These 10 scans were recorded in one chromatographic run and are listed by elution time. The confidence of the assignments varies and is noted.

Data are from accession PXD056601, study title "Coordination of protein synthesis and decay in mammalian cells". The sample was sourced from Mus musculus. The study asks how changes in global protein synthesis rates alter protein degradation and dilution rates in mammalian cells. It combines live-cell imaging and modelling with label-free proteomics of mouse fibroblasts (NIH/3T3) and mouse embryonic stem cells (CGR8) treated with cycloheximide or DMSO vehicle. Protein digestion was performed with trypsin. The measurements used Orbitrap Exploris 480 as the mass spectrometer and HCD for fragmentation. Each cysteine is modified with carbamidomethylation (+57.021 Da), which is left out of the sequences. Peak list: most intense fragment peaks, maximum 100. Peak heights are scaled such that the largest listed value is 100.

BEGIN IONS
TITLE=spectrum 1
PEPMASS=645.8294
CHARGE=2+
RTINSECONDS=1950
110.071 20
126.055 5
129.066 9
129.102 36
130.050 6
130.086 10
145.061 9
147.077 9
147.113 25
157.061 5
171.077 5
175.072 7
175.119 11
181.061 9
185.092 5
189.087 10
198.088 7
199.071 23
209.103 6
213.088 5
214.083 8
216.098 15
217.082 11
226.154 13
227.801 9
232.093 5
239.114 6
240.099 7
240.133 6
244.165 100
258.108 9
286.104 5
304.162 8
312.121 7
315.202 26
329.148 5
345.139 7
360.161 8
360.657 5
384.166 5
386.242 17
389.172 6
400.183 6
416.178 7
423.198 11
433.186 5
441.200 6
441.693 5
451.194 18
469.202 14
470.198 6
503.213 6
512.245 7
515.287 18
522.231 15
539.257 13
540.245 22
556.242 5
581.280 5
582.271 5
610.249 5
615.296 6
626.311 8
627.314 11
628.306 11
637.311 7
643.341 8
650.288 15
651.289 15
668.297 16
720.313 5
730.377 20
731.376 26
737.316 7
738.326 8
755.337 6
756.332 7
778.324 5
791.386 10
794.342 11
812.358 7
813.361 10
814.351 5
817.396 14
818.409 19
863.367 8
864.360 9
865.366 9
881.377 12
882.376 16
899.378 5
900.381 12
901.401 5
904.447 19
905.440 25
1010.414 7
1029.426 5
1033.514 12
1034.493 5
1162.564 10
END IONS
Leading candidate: KEELTKEEER
Posterior probability: 0.90
What each peak is: 175.12 = y1; 240.13 = b2-H2O; 304.16 = y2; 416.18 = y3-NH3; 637.31 = precursor-NH3++; 791.39 = y6; 1033.51 = y8; 1162.56 = y9

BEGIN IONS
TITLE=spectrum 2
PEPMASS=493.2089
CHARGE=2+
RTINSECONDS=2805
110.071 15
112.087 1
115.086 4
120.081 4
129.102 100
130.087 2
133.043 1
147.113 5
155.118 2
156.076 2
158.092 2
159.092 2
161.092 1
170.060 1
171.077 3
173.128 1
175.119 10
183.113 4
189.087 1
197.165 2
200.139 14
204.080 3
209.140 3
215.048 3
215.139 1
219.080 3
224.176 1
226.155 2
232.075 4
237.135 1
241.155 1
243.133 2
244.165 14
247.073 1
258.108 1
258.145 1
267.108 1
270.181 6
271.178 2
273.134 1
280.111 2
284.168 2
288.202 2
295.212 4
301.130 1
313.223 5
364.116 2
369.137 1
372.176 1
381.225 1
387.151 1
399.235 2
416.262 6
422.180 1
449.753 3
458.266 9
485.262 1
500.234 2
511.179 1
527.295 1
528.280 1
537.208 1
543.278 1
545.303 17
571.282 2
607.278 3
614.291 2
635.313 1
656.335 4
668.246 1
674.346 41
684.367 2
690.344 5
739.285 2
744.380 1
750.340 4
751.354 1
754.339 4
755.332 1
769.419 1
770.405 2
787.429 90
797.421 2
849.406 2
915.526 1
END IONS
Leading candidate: ACFTM(ox)DPK
Posterior probability: 0.90
What each peak is: 120.08 = F immonium; 129.10 = y1-H2O; 130.09 = y1-NH3; 133.04 = C(cam) immonium; 147.11 = y1; 204.08 = a2; 226.16 = y2-H2O; 232.08 = b2; 244.17 = y2; 543.28 = y5-CH4SO; 607.28 = y5; 690.34 = y6-CH4SO; 754.34 = y6
Another precursor seems to contribute: DMAMDSCR, charge 2, m/z 493.18; its peaks: 175.12 = y1; 247.07 = b2; 422.18 = y3; 537.21 = y4; 668.25 = y5; 739.29 = y6

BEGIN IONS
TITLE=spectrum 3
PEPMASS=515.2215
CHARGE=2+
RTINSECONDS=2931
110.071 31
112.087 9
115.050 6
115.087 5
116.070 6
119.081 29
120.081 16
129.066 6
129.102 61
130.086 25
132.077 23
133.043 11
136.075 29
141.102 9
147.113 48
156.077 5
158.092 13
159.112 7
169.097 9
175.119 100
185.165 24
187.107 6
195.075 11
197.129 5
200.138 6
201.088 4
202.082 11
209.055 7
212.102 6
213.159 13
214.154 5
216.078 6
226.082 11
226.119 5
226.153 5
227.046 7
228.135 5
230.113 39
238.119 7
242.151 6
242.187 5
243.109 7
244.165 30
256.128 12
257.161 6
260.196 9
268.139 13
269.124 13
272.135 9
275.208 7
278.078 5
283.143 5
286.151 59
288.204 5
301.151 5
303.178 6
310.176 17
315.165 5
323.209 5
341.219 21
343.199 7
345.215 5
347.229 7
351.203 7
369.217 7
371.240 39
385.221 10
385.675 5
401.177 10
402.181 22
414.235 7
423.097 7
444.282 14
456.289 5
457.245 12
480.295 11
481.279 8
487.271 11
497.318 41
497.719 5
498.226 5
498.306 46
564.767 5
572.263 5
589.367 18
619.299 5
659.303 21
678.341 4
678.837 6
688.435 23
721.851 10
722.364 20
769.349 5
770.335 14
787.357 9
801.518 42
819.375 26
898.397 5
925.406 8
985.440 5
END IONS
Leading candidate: CM(ox)DVYTPK
Posterior probability: 0.90
What each peak is: 129.10 = y1-H2O; 130.09 = y1-NH3; 133.04 = a1; 136.08 = Y immonium; 147.11 = y1; 226.15 = y2-H2O; 244.17 = y2; 345.22 = y3; 423.10 = b3; 722.36 = y6

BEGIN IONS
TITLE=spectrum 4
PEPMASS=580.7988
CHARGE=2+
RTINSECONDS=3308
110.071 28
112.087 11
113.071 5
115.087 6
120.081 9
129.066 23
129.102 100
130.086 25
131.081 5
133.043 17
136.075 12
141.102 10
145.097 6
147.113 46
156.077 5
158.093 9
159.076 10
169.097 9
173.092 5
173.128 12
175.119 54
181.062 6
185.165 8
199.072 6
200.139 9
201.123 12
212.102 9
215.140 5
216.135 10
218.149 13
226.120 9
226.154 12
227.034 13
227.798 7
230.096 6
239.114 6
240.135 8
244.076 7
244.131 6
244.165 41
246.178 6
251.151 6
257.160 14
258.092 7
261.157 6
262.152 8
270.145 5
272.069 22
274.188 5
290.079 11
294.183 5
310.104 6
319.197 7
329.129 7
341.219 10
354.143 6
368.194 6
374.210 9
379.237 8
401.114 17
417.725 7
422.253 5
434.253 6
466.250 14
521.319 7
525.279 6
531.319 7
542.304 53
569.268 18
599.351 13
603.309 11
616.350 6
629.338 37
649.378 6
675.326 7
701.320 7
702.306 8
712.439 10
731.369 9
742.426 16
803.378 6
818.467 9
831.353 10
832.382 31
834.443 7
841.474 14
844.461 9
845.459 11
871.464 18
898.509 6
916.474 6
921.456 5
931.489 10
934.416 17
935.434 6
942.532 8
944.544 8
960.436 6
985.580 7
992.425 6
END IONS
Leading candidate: ASASLQNDLNK
Posterior probability: 0.90
What each peak is: 129.10 = y1-H2O; 130.09 = y1-NH3; 131.08 = a2; 147.11 = y1; 159.08 = b2; 212.10 = b3-H2O; 244.13 = y2-NH3; 261.16 = y2; 466.25 = y8++; 603.31 = y5; 731.37 = y6; 844.46 = y7; 931.49 = y8
Another precursor seems to contribute: ECELSPGVNR, charge 2, m/z 580.77; its peaks: 175.12 = y1; 290.08 = b2; 542.30 = y5; 629.34 = y6; 742.43 = y7; 871.46 = y8

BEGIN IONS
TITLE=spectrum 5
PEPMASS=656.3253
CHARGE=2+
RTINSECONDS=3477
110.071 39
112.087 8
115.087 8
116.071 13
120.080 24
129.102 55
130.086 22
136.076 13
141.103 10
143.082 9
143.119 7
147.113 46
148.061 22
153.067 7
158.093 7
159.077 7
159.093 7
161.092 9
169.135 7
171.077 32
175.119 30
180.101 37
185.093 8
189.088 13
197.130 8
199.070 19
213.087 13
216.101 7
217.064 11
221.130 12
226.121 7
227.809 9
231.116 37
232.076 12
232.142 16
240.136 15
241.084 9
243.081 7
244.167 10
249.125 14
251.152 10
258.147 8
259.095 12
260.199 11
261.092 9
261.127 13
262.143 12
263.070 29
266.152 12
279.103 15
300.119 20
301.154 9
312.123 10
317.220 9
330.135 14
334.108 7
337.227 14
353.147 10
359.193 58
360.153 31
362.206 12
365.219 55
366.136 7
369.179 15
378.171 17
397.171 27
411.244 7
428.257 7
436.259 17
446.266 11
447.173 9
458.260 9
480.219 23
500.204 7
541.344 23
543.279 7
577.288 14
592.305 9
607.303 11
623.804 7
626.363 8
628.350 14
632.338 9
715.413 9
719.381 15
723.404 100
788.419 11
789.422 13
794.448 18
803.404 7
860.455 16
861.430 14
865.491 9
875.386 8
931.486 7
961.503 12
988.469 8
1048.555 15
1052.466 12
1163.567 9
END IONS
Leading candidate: STEEAAPPAVPDK
Posterior probability: 0.99
What each peak is: 129.10 = y1-H2O; 130.09 = y1-NH3; 147.11 = y1; 161.09 = a2; 171.08 = b2-H2O; 189.09 = b2; 240.14 = int(AAP); 262.14 = y2; 266.15 = int(APP); 300.12 = b3-H2O; 359.19 = y3; 362.21 = y7++; 365.22 = int(PPAV); 369.18 = int(EAAP); 447.17 = b4; 458.26 = y4; 500.20 = b5-H2O; 723.40 = y7; 794.45 = y8; 865.49 = y9

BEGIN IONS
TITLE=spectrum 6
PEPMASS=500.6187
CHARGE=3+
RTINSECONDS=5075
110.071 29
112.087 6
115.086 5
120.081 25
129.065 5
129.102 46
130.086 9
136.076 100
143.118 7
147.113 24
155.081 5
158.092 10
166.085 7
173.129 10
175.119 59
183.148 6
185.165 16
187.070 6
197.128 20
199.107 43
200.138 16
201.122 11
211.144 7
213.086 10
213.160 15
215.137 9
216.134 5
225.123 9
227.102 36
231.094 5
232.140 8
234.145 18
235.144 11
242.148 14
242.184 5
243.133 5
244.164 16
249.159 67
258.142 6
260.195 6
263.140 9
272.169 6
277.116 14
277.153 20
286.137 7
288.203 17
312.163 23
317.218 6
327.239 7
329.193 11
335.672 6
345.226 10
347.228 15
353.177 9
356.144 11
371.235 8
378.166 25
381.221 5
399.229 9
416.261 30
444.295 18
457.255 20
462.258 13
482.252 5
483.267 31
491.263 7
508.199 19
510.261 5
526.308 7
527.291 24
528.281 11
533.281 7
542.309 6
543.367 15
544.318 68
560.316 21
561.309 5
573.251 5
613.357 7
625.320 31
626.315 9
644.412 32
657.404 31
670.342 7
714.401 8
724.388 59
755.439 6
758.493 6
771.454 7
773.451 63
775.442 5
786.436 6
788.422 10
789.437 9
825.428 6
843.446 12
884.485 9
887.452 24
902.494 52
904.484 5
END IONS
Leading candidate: IKELETEIQQLR
Posterior probability: 0.99
What each peak is: 112.09 = R-NH3 immonium; 158.09 = y1-NH3; 175.12 = y1; 234.15 = b4-NH3++; 242.18 = b2; 288.20 = y2; 416.26 = y3; 526.31 = y4-H2O; 527.29 = y4-NH3; 544.32 = y4; 613.36 = b5; 657.40 = y5; 714.40 = b6; 825.43 = b7-H2O; 843.45 = b7
Another precursor seems to contribute: LYVYDLSK, charge 2, m/z 500.77; its peaks: 147.11 = y1; 277.15 = b2; 347.23 = y3; 462.26 = y4; 625.32 = y5; 724.39 = y6; 887.45 = y7

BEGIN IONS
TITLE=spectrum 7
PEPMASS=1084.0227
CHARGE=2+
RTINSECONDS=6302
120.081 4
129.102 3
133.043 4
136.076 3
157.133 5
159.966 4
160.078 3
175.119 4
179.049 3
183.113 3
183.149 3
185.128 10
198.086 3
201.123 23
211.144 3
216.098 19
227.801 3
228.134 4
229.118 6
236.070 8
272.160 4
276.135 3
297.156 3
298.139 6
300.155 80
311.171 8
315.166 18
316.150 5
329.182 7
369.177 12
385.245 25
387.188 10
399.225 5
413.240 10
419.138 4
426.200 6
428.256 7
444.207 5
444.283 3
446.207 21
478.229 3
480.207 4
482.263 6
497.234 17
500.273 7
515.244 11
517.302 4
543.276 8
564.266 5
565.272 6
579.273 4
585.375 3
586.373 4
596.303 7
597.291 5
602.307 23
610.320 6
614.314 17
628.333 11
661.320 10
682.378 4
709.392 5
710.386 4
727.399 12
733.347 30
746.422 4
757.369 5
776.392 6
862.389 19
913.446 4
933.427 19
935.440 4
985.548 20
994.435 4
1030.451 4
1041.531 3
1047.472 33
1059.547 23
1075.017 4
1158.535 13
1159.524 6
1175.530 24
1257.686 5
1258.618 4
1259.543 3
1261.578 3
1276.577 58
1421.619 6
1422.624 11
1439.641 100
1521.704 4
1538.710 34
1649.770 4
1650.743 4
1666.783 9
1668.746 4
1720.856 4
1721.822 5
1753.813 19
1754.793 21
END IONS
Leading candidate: EFCTDSGLVVPSVSYELHK
Posterior probability: 0.60
What each peak is: 120.08 = F immonium; 129.10 = y1-H2O; 133.04 = C(cam) immonium; 136.08 = Y immonium; 419.14 = b3-H2O; 776.39 = y6; 1041.53 = y9-H2O; 1059.55 = y9; 1075.02 = precursor-H2O++; 1257.69 = y11

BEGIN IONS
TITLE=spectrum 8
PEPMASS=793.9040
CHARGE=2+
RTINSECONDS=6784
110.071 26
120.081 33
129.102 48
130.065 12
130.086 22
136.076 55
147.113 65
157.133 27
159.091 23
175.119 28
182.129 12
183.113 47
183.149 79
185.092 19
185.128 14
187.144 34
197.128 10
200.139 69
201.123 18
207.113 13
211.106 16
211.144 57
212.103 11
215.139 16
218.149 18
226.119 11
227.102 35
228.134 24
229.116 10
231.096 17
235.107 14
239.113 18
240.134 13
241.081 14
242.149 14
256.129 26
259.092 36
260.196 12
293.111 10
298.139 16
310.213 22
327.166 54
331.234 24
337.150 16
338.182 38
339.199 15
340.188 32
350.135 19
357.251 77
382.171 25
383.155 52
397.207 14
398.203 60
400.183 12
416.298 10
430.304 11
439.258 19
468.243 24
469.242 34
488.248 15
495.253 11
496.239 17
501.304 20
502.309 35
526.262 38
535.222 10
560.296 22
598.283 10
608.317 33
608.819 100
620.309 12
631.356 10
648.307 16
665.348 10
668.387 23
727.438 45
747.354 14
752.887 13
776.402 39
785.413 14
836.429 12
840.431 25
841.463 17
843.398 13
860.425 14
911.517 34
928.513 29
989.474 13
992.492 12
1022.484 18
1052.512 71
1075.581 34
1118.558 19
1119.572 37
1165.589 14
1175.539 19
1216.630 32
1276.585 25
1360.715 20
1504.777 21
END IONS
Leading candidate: EELPPSVLDEMSLK
Posterior probability: 0.90
What each peak is: 129.10 = y1-H2O; 130.09 = y1-NH3; 147.11 = y1; 231.10 = a2; 241.08 = b2-H2O; 259.09 = b2; 260.20 = y2; 608.32 = y11++

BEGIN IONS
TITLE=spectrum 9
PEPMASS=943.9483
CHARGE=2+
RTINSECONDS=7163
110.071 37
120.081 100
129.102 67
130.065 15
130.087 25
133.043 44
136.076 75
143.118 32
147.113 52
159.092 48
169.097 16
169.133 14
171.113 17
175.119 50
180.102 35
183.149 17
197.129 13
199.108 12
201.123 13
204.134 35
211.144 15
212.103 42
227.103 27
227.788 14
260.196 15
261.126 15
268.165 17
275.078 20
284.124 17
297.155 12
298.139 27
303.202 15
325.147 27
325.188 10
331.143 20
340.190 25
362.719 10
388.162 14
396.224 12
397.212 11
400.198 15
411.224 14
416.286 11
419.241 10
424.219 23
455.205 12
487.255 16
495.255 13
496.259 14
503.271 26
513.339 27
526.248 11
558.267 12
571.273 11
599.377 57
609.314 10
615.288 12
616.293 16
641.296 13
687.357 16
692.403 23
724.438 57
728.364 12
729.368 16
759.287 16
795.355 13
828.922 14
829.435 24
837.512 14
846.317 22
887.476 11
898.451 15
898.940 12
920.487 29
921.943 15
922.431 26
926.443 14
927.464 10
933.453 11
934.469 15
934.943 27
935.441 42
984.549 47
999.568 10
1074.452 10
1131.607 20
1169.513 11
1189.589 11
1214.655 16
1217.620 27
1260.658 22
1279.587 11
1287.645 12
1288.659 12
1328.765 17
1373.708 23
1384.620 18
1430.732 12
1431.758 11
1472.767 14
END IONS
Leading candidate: DDPEGLEFPWGPKPFR
Posterior probability: 0.90
What each peak is: 120.08 = F immonium; 159.09 = W immonium; 175.12 = y1; 419.24 = y3; 828.92 = y14++; 887.48 = y7; 934.94 = precursor-H2O++; 935.44 = precursor-NH3++; 984.55 = y8; 1131.61 = y9; 1260.66 = y10; 1430.73 = y12

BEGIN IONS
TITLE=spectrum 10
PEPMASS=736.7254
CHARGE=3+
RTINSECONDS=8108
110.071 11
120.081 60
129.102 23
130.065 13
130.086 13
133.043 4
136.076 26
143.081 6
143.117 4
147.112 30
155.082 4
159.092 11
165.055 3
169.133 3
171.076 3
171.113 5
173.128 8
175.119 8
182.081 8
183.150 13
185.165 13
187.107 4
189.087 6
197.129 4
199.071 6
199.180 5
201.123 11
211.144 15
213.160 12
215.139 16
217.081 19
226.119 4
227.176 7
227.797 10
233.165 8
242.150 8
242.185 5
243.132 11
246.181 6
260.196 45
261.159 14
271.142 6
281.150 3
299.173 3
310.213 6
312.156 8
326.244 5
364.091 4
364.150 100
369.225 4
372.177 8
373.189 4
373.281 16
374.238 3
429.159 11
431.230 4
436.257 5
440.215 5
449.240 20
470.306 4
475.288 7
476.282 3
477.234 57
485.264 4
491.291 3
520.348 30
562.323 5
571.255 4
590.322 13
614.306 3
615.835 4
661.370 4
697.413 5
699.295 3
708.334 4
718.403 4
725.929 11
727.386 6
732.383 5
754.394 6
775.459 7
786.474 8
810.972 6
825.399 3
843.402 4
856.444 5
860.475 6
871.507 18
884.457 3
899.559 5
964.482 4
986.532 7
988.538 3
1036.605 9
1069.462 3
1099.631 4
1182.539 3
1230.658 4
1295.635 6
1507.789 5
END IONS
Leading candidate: AAQPTDDPLSLLDPLWTLNK
Posterior probability: 0.90
What each peak is: 129.10 = y1-H2O; 130.09 = y1-NH3; 143.08 = b2; 147.11 = y1; 159.09 = W immonium; 261.16 = y2; 271.14 = b3; 374.24 = y3; 436.26 = y7++; 475.29 = y4; 485.26 = y8-NH3++; 661.37 = y5; 699.30 = b7; 871.51 = y7; 986.53 = y8; 1099.63 = y9